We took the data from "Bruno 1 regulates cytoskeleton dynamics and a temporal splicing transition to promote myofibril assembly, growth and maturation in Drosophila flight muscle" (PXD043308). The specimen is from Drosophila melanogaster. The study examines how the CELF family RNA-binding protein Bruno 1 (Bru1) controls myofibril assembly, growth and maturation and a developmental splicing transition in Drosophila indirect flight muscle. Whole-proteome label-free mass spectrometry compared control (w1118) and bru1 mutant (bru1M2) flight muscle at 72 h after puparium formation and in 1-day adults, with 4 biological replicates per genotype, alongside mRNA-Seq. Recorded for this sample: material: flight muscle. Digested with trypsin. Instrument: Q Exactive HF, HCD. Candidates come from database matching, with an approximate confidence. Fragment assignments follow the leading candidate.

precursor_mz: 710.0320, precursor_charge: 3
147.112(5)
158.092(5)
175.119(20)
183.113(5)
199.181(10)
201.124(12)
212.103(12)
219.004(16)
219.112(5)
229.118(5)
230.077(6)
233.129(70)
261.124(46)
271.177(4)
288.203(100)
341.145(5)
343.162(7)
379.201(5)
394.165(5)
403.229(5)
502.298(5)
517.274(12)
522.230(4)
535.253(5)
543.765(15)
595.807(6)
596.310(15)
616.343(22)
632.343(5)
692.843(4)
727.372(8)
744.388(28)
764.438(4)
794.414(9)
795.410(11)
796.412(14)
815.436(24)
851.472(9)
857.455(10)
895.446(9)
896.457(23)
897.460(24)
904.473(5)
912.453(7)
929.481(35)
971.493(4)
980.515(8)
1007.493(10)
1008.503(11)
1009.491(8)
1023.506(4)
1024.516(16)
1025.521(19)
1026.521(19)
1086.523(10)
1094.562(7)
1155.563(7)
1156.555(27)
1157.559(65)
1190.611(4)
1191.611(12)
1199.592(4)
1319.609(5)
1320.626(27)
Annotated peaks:
  175.12 y1 +R
  288.20 y2 +L
  403.23 y3 +D
  517.27 y4 +N
  616.34 y5 +V
  815.44 y7 +AQ
  929.48 y8 +N
  857.46 b6
  971.49 b7 +N
  1086.52 b8 +D
  543.77 b8^2+
  1199.59 b9 +L
  692.84 b11^2+ +NA
  158.09 y1-17
  271.18 y2-17
  727.37 y6-17
  912.45 y8-17
  535.25 b8-17^2+
  343.16 int IND
ID: K(+57.02)KDWEINDLNAQVNDLR
Match confidence: 0.35
Other candidates: KK(+57.02)DWEINDLNAQVNDLR [0.25]; (+57.02)-KKDWEINDLNAQVNDLR [0.10]
The doubt is over which residue is modified.